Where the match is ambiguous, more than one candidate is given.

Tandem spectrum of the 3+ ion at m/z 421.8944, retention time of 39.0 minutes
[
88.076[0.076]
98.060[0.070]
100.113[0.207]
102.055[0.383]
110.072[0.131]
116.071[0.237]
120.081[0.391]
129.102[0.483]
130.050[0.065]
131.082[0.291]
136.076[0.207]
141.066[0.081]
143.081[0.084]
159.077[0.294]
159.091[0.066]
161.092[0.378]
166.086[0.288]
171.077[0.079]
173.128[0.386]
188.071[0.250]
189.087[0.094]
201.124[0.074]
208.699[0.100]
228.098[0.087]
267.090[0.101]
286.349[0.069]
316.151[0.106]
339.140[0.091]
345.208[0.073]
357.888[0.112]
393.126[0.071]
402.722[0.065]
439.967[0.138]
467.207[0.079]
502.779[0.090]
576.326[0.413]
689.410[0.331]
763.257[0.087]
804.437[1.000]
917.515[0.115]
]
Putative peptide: TSASLDISRKW
How sure: confident
Precursor error: -0.4 ppm
Intensity explained: 36%
Source protein: Large ribosomal subunit protein uL22m (MRPL22, Q9NWU5)
Residues whose order the peaks leave open: T1-S2, S8-W11
Assignments: 576.326 = y4 | 689.410 = y5 | 345.208 = y5²⁺ | 804.437 = y6 | 402.722 = y6²⁺ | 917.515 = y7 | 502.779 = y8²⁺ | 189.087 = b2 | 171.077 = b2-H2O | 161.092 = a2 | 316.151 = internal SLD | 159.091 = W immonium

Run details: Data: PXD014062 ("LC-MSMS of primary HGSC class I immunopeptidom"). Source species: Homo sapiens. Recorded for this sample: material: ovarian tumor tissue; clinical group: high-grade serous ovarian carcinoma; extract: MHC class I immunoprecipitated peptides (W6/32). No enzymatic digestion preceded the measurement of these peptides. Instrument = Q Exactive HF.